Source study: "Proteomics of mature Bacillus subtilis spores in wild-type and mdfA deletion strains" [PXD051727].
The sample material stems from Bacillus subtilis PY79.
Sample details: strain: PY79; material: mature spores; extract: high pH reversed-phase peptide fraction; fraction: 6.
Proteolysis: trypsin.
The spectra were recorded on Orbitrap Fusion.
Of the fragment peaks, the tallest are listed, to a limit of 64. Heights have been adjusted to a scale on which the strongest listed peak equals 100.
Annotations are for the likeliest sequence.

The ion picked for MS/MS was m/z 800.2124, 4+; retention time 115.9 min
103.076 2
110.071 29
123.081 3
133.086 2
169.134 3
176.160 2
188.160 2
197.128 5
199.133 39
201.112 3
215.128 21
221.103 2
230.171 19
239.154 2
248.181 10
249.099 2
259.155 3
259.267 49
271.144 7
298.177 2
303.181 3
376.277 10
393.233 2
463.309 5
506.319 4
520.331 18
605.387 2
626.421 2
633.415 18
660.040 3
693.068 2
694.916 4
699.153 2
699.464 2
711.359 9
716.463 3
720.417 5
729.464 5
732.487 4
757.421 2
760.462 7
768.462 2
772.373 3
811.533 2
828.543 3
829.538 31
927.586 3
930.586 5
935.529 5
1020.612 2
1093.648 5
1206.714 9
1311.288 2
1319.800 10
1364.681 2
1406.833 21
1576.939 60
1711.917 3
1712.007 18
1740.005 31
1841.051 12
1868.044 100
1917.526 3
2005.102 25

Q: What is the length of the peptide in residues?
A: 22 amino acid residues.

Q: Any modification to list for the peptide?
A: Yes, the peptide is modified: a TMT 6/10/11-plex tag on the N-terminus, a TMT 6/10/11-plex tag on K5 and a TMT 6/10/11-plex tag on K22.

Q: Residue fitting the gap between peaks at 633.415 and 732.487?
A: Observed difference: 99.072. Matching residue: valine (V). Residue mass: 99.068.

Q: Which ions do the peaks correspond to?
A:
110.071  imm. H
169.134  int PV-CO
197.128  int PV
230.171  cleaved tag
298.177  int TPV
376.277  y1
393.233  b1
463.309  y2
506.319  b2
520.331  y3
605.387  b3
633.415  y4
694.916  b8-H2O²⁺
720.417  b4
732.487  y5
760.462  b9²⁺
811.533  y6-H2O
829.538  y6
930.586  y7
1093.648  y8
1206.714  b6
1319.800  b7
1406.833  b8
1576.939  b10
1712.007  a11
1740.005  b11

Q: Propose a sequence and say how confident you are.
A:
1. [+229.1629]-YIVDK[+229.1629]EISLGYEHVYTPVLGSK[+229.1629], 90%